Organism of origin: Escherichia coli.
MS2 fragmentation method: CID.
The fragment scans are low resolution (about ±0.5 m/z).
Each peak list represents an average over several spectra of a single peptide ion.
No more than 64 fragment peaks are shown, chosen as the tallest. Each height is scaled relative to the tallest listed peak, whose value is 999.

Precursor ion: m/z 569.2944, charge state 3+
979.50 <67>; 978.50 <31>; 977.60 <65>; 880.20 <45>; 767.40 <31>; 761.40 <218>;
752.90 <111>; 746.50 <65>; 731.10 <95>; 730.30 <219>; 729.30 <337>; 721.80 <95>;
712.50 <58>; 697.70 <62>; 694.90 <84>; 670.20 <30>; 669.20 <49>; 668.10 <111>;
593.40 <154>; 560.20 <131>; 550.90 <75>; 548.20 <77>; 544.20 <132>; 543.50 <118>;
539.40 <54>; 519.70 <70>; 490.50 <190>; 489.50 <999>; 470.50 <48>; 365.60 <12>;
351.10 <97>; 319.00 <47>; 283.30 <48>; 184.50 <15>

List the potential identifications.
GKPMDTVPLVM[Oxidation]MAATK - 85% / GKPMDTVPLVMM[Oxidation]AATK - 15%

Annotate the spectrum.
mz,ion
489.50,y9^2
729.30,b7
593.40,b11^2
668.10,y6
519.70,b10^2
977.60,y9
712.50,y13^2
669.20,y6 M+1
470.50,b9^2
283.30,b3
319.00,y3
767.40,y7
978.50,y9 M+1